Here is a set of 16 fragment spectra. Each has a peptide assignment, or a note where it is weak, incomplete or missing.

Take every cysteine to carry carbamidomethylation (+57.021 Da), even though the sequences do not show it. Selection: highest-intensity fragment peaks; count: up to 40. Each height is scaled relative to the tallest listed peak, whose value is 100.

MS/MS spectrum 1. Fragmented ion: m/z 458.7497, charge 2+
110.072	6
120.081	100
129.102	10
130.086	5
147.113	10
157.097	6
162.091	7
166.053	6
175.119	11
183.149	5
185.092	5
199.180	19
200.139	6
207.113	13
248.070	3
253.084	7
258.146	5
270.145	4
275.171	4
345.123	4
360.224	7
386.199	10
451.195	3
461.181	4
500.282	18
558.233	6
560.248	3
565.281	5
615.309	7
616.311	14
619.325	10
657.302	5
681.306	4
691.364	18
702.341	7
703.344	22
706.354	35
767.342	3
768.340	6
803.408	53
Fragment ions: 129.102 y1-H2O; 130.086 y1-NH3; 147.113 y1; 183.149 a2; 345.123 internal-PSC; 360.224 y3; 461.181 internal-SCVN; 558.233 internal-PSCVN; 619.325 y5; 657.302 internal-PSCVNV; 706.354 y6; 803.408 y7
Putative peptide: IPSCVNVK (90%)
Mods: only the fixed ones; Explained intensity: 32%; Bond coverage: 5 of 7; Protein match: PIH1 domain-containing protein 1 (LOC118265135, A0A9R0E9S1); Organism: Spodoptera frugiperda

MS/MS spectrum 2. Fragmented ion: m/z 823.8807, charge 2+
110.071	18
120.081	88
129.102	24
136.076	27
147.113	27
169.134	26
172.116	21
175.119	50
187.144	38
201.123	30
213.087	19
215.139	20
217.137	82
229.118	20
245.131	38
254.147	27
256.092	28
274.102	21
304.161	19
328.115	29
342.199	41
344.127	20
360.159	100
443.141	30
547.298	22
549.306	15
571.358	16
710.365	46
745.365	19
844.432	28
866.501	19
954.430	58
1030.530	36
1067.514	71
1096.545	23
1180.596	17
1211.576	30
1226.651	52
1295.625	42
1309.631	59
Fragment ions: none made
Putative peptide: no confident match

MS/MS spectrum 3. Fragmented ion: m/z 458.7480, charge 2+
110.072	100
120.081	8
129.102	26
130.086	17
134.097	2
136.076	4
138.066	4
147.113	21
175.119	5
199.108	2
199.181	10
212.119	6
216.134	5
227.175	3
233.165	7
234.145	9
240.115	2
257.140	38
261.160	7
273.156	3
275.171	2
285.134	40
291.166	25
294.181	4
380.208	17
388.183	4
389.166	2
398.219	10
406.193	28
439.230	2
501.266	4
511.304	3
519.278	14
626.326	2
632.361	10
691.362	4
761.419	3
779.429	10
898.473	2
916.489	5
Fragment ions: none made
Putative peptide: unidentified

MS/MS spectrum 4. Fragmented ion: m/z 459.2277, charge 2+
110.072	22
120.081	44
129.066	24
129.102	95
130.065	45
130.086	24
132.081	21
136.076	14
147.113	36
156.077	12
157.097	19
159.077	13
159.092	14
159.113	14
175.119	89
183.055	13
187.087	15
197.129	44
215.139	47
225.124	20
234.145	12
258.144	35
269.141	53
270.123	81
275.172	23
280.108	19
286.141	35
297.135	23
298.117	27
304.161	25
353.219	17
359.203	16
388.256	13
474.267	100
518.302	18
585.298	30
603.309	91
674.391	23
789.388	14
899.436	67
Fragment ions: 159.092 imm W; 175.119 y1; 297.135 b2-H2O; 298.117 b2-NH3; 304.161 y2; 474.267 y4; 585.298 y5-H2O; 603.309 y5; 789.388 y6
Putative peptide: QWEGLER (95%)
Mods: none; Explained intensity: 31%; Bond coverage: 5 of 6

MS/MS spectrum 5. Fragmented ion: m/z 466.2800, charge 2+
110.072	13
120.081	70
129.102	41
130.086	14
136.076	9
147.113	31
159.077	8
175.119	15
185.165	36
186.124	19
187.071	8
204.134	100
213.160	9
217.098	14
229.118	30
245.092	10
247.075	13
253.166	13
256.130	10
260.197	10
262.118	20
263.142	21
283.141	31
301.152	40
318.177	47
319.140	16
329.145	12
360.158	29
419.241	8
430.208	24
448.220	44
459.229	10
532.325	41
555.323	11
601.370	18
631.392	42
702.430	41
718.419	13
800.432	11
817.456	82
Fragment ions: none made
Putative peptide: none found

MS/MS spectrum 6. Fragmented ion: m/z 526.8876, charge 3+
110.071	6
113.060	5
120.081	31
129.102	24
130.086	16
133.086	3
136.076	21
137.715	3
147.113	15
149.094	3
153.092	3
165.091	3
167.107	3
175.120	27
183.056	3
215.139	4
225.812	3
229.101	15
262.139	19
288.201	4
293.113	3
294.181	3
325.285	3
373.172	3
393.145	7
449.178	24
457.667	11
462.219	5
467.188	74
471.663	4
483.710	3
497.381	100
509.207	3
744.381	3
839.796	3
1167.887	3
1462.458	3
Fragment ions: none made
Putative peptide: unidentified

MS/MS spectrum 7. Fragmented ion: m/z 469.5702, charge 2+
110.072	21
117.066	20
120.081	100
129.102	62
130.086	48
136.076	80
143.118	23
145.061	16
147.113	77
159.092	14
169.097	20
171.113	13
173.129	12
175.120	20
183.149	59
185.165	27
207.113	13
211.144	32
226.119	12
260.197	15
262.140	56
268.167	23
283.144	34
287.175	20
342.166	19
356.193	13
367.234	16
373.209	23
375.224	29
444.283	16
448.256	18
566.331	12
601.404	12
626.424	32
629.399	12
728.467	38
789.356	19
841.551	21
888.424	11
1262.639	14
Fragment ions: none made
Putative peptide: unidentified

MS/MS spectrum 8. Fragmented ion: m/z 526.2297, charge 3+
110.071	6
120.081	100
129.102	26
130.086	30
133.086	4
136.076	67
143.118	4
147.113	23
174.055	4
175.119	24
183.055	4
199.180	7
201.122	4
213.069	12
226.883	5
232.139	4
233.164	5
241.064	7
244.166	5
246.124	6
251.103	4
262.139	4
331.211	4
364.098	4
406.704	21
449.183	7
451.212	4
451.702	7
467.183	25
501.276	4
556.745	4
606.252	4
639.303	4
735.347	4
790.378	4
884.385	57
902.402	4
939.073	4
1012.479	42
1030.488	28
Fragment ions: none made
Putative peptide: no peptide assigned

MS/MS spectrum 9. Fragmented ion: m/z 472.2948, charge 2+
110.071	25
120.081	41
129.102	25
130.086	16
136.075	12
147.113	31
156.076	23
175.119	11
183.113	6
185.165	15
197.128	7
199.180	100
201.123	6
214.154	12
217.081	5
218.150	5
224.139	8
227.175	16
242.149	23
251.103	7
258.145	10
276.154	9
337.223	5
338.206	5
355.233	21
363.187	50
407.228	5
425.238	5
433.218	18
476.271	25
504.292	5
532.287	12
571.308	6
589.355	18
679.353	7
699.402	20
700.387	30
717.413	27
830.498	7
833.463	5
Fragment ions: 129.102 y1-H2O; 130.086 y1-NH3; 147.113 y1; 214.154 a2; 224.139 b2-H2O; 242.149 b2; 258.145 y2-H2O; 276.154 y2; 337.223 b3-H2O; 338.206 b3-NH3; 355.233 b3; 476.271 y4; 589.355 y5; 830.498 y7
Putative peptide: IQLLTVEK (90%)
Mods: none; Explained intensity: 31%; Bond coverage: 6 of 7; Protein match: Leucine-rich melanocyte differentiation-associated protein isoform X1 (LOC118268492, A0A9R0EJL1); Organism: Spodoptera frugiperda

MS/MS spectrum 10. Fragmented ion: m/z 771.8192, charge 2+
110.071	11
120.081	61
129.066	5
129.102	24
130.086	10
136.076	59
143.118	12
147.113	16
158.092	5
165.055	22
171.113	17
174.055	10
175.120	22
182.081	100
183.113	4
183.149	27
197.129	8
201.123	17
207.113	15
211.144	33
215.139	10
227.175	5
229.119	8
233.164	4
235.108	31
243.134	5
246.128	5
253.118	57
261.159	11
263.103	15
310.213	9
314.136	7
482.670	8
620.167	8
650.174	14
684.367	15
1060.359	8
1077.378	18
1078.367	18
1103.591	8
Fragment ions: none made
Putative peptide: no reliable match

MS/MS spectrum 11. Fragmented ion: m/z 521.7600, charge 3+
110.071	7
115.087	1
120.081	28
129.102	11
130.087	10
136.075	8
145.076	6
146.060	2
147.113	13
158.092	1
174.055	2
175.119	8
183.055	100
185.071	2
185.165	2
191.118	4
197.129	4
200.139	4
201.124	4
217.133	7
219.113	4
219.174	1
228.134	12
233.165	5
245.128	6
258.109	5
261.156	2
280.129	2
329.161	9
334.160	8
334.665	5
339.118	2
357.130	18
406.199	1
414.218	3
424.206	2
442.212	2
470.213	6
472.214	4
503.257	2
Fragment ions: none made
Putative peptide: unidentified

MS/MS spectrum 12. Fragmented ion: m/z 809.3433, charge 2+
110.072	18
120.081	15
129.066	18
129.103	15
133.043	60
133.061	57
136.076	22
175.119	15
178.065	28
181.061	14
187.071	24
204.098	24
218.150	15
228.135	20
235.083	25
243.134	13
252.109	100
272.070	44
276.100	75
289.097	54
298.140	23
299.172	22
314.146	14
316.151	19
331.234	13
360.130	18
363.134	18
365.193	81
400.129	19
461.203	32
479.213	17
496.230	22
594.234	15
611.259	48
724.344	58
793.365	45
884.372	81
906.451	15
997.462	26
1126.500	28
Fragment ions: none made
Putative peptide: unassigned

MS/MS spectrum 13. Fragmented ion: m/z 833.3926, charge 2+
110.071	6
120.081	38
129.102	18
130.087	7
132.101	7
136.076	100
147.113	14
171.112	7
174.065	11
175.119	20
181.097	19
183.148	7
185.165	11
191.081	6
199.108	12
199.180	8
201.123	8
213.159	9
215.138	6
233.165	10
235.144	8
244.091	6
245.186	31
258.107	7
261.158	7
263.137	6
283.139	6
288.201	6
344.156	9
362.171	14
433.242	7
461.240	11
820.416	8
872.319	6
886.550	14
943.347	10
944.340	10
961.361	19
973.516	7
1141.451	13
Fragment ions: none made
Putative peptide: none found

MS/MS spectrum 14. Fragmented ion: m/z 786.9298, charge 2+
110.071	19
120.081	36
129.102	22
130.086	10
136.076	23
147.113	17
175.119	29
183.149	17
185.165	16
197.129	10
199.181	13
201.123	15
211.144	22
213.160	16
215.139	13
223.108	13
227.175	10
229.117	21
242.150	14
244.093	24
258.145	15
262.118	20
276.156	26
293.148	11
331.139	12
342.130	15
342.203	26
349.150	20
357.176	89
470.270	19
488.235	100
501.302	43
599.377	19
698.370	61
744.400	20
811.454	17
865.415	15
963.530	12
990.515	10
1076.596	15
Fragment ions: none made
Putative peptide: none found

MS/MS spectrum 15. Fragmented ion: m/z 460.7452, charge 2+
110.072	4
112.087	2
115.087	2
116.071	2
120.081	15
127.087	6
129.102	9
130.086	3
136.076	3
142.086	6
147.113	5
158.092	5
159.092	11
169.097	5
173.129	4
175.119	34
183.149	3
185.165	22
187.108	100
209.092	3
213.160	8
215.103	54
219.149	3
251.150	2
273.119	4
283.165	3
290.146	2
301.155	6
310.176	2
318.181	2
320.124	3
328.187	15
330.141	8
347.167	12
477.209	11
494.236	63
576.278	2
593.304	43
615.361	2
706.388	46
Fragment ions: 112.087 imm R-NH3; 120.081 imm F; 158.092 y1-NH3; 175.119 y1; 185.165 internal-VL-CO; 187.108 a2; 213.160 internal-VL; 215.103 b2; 273.119 y2-NH3; 290.146 y2; 310.176 b3-H2O; 320.124 internal-FGD; 328.187 b3; 330.141 y3-NH3; 347.167 y3; 477.209 y4-NH3; 494.236 y4; 576.278 y5-NH3; 593.304 y5; 706.388 y6
Putative peptide: DVLVFGDR (98%)
Mods: none; Explained intensity: 84%; Bond coverage: 6 of 7

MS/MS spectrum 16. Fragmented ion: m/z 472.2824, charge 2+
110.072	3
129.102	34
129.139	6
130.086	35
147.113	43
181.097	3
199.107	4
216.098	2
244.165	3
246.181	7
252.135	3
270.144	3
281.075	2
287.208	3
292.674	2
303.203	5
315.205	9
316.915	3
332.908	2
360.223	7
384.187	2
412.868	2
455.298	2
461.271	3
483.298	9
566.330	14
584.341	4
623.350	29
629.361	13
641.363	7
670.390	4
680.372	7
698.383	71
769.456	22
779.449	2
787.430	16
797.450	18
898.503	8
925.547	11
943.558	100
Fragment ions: 129.102 y1-H2O; 130.086 y1-NH3; 147.113 y1; 246.181 y2; 461.271 y4; 670.390 a6; 680.372 b6-H2O; 698.383 b6; 769.456 a7; 797.450 b7; 943.558 p
Putative peptide: KPEKSQVK (35%)

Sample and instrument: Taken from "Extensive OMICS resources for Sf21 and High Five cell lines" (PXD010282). Species in the dataset: Spodoptera frugiperda and Trichoplusia ni. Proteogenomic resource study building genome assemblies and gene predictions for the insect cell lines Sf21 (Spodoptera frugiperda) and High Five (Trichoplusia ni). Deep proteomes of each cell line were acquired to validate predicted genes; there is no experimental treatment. For digestion, trypsin was used. Charge deconvolution was applied to those fragments whose charge was readable.